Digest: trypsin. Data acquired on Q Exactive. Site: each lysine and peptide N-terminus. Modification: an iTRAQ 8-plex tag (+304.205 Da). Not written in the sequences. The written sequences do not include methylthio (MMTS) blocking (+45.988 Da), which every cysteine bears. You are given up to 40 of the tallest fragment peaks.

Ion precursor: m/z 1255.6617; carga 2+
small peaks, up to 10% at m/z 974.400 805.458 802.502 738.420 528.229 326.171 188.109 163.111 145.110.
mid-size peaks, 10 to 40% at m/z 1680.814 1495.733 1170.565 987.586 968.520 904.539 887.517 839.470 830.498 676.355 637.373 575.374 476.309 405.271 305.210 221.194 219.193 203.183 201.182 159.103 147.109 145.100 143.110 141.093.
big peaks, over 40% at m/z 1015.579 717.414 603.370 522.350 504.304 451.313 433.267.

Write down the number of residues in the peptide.
18 amino acid residues.

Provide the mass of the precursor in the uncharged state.
2509.309 Da, the result of (m/z minus 1.00728) times 2.

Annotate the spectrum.
451.313  y1
522.350  y2
637.373  y3
738.420  y4
839.470  y5
968.520  y6
1170.565  y8
1495.733  y11
1680.814  y13
433.267  b1
504.304  b2
603.370  b3
717.414  b4
830.498  b5
887.517  b6
1015.579  b7
405.271  a1
476.309  a2
575.374  a3
802.502  a5
987.586  a7
528.229  int. PLDSD
305.210  cleaved tag

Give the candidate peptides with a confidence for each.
{"QAVNLGQPLDSDETTDAK": "99%"}

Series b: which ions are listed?
b1, b2, b3, b4, b5, b6 and b7.